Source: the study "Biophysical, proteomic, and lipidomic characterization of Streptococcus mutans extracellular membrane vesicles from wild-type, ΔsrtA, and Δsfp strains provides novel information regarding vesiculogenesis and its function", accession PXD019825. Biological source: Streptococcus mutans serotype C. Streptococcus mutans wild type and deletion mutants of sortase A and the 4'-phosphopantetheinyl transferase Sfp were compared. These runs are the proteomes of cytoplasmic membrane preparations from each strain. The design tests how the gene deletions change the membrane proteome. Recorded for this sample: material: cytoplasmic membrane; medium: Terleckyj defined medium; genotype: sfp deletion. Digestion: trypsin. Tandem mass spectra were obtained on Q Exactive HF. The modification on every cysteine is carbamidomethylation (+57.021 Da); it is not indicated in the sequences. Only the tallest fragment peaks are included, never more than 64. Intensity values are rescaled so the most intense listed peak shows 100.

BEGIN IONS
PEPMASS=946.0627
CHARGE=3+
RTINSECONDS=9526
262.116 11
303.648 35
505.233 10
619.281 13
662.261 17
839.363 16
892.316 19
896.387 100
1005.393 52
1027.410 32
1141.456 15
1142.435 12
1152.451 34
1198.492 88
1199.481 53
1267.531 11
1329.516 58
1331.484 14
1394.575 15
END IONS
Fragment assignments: 505.23 = y4 | 619.28 = y5 | 839.36 = y7 | 896.39 = y8 | 1027.41 = y9 | 1141.46 = y10 | 1198.49 = y11 | 1329.52 = y12 | 662.26 = b6 | 892.32 = b8 | 1005.39 = b9 | 1152.45 = b10 | 1394.58 = b12 | 262.12 = FN internal
Top hit: DPFGNMDDIFNQLMGNMGGYNSENR
Certainty: 99%
PTMs: none
Elemental formula: C118H174N34O42S3
Calculated monoisotopic mass: 2835.1687 Da
Precursor mass error: -0.9 ppm
Species: Streptococcus mutans
Order not fixed by the main ion series: D1-M6, N11-Q12, G19-Y20, S22-R25